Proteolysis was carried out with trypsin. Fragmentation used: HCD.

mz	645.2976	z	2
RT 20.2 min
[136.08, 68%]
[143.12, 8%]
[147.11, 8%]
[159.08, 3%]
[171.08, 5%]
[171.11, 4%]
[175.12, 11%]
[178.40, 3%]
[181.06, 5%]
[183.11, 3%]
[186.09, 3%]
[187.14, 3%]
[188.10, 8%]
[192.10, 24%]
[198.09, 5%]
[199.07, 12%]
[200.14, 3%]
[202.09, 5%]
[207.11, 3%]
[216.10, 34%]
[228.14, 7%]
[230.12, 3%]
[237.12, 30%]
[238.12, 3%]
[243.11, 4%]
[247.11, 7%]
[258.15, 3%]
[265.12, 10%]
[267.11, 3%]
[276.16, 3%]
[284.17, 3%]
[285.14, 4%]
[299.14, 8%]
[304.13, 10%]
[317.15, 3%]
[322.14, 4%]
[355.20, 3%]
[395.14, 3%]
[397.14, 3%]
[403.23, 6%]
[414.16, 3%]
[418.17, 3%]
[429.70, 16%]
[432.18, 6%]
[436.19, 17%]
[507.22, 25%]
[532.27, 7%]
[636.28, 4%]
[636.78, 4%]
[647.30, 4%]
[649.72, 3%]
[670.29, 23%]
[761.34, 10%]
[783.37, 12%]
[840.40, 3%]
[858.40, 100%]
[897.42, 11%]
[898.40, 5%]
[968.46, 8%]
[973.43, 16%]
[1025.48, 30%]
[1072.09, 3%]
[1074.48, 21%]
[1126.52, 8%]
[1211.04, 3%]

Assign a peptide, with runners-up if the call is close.
YTGANLYAC(cam)EK
Confidence in the match: near certain, 99%

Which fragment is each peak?
136.08 -> Y immonium | 1025.48 -> y9 | 237.12 -> a2 | 507.22 -> b5 | 670.29 -> y5 | 436.19 -> y3 | 783.37 -> b7 | 897.42 -> y7 | 304.13 -> b3-H2O | 265.12 -> b2 | 1126.52 -> y10 | 147.11 -> y1 | 968.46 -> y8 | 247.11 -> b2-H2O | 228.14 -> NL internal | 636.78 -> precursor-NH3++ | 636.28 -> precursor-H2O++ | 322.14 -> b3 | 243.11 -> GAN internal | 230.12 -> TGA internal | 200.14 -> NL-CO internal | 258.15 -> y2-H2O | 159.08 -> TG internal | 418.17 -> y3-H2O | 186.09 -> AN internal | 276.16 -> y2 | 395.14 -> YAC(cam) internal

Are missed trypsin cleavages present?
No missed cleavages.

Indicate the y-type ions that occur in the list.
y1, y2, y3, y5, y7, y8, y9 and y10.

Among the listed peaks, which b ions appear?
b2, b3, b5 and b7.